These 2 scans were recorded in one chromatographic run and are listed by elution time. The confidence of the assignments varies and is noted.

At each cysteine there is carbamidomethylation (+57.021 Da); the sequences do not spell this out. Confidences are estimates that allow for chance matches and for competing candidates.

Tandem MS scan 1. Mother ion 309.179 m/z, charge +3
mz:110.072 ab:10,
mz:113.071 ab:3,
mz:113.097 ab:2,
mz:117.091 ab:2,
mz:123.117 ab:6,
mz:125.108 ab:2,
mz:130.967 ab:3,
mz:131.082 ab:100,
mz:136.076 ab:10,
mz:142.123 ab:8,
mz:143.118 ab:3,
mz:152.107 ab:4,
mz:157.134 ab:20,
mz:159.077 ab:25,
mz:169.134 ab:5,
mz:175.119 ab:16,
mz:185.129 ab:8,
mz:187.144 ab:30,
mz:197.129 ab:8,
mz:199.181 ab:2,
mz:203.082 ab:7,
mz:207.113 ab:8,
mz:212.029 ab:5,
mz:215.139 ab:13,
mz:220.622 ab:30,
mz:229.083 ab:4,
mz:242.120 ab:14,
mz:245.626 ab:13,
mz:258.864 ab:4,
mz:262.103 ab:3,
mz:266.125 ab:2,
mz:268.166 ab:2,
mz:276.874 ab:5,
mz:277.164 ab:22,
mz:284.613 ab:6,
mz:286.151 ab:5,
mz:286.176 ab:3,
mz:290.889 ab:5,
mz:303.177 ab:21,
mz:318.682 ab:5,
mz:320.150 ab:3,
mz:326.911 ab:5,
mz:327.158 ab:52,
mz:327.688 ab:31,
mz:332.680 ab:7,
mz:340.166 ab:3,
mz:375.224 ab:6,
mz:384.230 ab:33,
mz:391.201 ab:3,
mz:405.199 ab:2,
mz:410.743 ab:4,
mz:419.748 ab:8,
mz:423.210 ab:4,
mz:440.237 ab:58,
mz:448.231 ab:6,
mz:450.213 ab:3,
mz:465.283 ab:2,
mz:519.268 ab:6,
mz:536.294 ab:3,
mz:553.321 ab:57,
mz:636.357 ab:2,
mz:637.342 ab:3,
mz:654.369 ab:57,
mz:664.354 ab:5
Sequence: SALTIHQR
ID confidence: moderate, 65%
Could also be: SALTLHQR - very weak, 35%
Assignments under the best match: {"110.072": "H immonium", "131.082": "a2", "157.134": "internal-AL-CO", "159.077": "b2", "175.119": "y1", "185.129": "internal-AL", "187.144": "internal-LT-CO", "197.129": "internal-LT-H2O", "215.139": "internal-LT", "220.622": "y3++", "266.125": "internal-HQ", "268.166": "internal-ALT-H2O", "277.164": "y4++", "286.151": "y2-NH3", "286.176": "internal-ALT", "303.177": "y2", "318.682": "y5-H2O++", "327.688": "y5++", "375.224": "y6-H2O++", "384.230": "y6++", "410.743": "y7-H2O++", "419.748": "y7++", "423.210": "y3-NH3", "440.237": "y3", "465.283": "internal-LTIH", "536.294": "y4-NH3", "553.321": "y4", "636.357": "y5-H2O", "637.342": "y5-NH3", "654.369": "y5"}

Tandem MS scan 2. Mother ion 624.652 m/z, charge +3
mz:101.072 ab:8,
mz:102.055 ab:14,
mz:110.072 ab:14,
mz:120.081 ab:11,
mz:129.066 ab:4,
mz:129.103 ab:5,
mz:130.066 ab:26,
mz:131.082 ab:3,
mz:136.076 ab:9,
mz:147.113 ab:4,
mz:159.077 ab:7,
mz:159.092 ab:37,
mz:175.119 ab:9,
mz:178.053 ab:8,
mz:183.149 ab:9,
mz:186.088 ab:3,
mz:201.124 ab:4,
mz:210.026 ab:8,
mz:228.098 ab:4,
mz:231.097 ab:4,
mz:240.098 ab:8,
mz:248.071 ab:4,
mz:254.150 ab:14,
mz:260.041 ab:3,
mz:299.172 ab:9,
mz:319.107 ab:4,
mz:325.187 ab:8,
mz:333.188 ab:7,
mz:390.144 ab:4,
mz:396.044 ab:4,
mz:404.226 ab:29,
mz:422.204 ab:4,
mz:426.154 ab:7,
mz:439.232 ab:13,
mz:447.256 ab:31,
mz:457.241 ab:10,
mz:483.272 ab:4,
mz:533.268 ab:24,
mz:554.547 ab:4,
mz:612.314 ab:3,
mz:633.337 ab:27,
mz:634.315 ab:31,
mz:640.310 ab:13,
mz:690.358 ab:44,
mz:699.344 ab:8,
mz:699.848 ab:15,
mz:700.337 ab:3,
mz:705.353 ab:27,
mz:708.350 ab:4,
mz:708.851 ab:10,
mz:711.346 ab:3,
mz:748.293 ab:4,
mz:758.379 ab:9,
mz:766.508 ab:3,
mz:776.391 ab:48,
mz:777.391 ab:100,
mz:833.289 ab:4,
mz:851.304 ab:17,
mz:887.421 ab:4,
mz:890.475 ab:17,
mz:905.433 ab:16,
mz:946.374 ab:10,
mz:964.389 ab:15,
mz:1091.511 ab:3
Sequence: GTLGQPLNWEAATEAASR
ID confidence: strong, 90%
Formula: C80H126N24O28 | Calculated monoisotopic mass: 1870.9173 Da | Residues whose order the peaks leave open: G1-T2, L3-Q5, P6-N8, A16-S17
Assignments: {"101.072": "Q immonium", "102.055": "E immonium", "131.082": "a2", "159.077": "b2", "159.092": "W immonium", "175.119": "y1", "254.150": "b3-H2O", "299.172": "internal-LGQ", "325.187": "internal-PLN", "333.188": "y3", "404.226": "y4", "439.232": "b5-H2O", "457.241": "b5", "533.268": "y5", "634.315": "y6", "640.310": "internal-PLNWE", "699.344": "y13-H2O++", "705.353": "y7", "708.350": "y13++", "711.346": "internal-PLNWEA", "758.379": "y8-H2O", "776.391": "y8", "887.421": "y9-H2O", "905.433": "y9", "1091.511": "y10"}

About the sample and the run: organism=Homo sapiens. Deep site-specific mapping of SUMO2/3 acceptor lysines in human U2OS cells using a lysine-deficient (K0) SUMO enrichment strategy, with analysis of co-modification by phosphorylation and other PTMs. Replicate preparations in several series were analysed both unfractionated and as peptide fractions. Recorded for this sample: strain: U2OS; material: cells; method: Q Exactive HF; fraction: F4. The protease used was trypsin. Fragmentation: HCD.